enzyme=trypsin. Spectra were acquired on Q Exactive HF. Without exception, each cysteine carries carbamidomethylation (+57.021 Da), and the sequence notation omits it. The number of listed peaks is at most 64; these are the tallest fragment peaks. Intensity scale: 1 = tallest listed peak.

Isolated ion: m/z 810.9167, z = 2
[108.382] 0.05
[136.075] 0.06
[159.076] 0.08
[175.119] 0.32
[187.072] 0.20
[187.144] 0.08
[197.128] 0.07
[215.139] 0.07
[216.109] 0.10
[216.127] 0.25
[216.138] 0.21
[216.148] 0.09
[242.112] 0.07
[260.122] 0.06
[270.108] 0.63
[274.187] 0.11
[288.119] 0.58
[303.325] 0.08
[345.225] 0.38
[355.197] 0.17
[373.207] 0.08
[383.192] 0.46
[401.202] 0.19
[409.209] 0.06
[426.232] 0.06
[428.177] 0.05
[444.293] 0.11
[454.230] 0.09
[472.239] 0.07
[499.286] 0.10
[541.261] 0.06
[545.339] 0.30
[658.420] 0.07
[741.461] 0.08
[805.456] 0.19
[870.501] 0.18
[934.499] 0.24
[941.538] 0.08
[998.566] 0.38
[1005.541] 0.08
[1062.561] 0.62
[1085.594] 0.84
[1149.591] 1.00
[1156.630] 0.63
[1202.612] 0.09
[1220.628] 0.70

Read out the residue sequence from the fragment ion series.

A neutral mass of 1619.819 Da follows from the precursor at m/z 810.9167 with charge 2+.

Starting from water plus a proton (19.018), the y series reads from the C-terminus:
y1 175.119: +156.101 = R
y2 274.187: +99.068 = V
y3 345.225: +71.038 = A
y4 444.293: +99.068 = V
y5 545.339: +101.046 = T
y6 658.420: +113.081 = L/I
y7 805.456: +147.036 = M(+15.99)
y8 934.499: +129.043 = E
y9 1005.541: +71.042 = A
y10 1062.561: +57.020 = G
y11 1149.591: +87.030 = S
y12 1220.628: +71.037 = A
Delta mass, final y ion to intact peptide (MH+): 400.20 = a stretch of undetermined residues

b ladder (N-terminus first), start = proton (1.007):
b ion 187.072: +186.065 = a gap that may be W, or A + D, or E + G (this step gives no order)
b ion 288.119: +101.047 = T
b ion 401.202: +113.083 = L/I
b ion 472.239: +71.037 = A

What the steps support is <186.065>TLASGAEM(ox)LTVAVR; they leave the rest open. Read L as L or I.

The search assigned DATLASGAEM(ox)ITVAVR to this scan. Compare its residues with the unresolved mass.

- DA: calculated 186.064, observed 186.065
Peptide mass: 1619.819 Da (calculated).

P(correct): 99%
Annotated peaks: 1149.591 y11, 1085.594 y11-CH4SO, 1220.628 y12, 270.108 b3-H2O, 1156.630 y12-CH4SO, 1062.561 y10, 288.119 b3, 383.192 b4-H2O, 345.225 y3, 998.566 y10-CH4SO, 175.119 y1, 545.339 y5, 934.499 y8, 187.072 b2, 401.202 b4, 805.456 y7, 870.501 y8-CH4SO, 444.293 y4, 274.187 y2, 1202.612 y12-H2O, 454.230 b5-H2O, 741.461 y7-CH4SO, 1005.541 y9, 187.144 internal-TL-CO, 941.538 y9-CH4SO, 373.207 a4, 159.076 a2, 215.139 internal-TL, 197.128 internal-TL-H2O, 472.239 b5, 658.420 y6, 541.261 b6-H2O, 260.122 a3